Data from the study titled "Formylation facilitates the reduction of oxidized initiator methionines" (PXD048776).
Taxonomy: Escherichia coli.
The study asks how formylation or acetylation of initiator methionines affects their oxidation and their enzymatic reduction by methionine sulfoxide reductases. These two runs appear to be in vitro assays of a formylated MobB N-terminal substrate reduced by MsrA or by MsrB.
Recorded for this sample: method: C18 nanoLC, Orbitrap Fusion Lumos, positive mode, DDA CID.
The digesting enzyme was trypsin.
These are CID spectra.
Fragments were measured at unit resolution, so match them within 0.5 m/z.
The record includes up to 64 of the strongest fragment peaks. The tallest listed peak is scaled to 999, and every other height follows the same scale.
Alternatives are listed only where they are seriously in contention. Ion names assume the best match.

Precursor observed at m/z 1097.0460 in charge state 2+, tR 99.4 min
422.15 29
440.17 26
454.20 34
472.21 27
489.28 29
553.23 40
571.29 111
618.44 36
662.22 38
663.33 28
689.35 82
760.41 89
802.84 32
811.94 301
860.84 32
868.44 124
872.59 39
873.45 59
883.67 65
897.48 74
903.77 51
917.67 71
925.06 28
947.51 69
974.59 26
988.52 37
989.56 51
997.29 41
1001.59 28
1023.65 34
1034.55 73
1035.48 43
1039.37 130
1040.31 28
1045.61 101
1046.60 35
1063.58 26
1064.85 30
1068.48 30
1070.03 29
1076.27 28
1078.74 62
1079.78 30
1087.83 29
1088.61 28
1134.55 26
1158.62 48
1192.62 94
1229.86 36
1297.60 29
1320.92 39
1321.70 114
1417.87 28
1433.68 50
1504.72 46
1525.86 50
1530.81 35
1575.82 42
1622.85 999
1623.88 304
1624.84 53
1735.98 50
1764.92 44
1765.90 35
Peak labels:
* 489.28 = y4
* 618.44 = y5 +E
* 689.35 = y6 +A
* 760.41 = y7 +A
* 873.45 = y8 +I
* 988.52 = y9 +D
* 1045.61 = y10 +G
* 1192.62 = y11 +F
* 1321.70 = y12 +E
* 1525.86 = y14 +GF
* 1622.85 = y15 +P
* 811.94 = y15(2+)
* 1735.98 = y16 +L
* 868.44 = y16(2+)
* 947.51 = y18(2+) +SA
* 571.29 = b6
* 872.59 = b9 +PGF
* 1001.59 = b10 +E
* 1433.68 = b14
* 1504.72 = b15 +A
* 1575.82 = b16 +A
* 472.21 = y4-17
* 440.17 = b5-18
* 553.23 = b6-18
* 1046.60 = y10 13C
* 1623.88 = y15 13C
Peptide: EAVSALPGFEFGDIAAENLSR
Confidence: confident
PTMs: none | Elemental formula: C97H149N25O33 | Mass error: +1.1 ppm | Protein's organism: Escherichia coli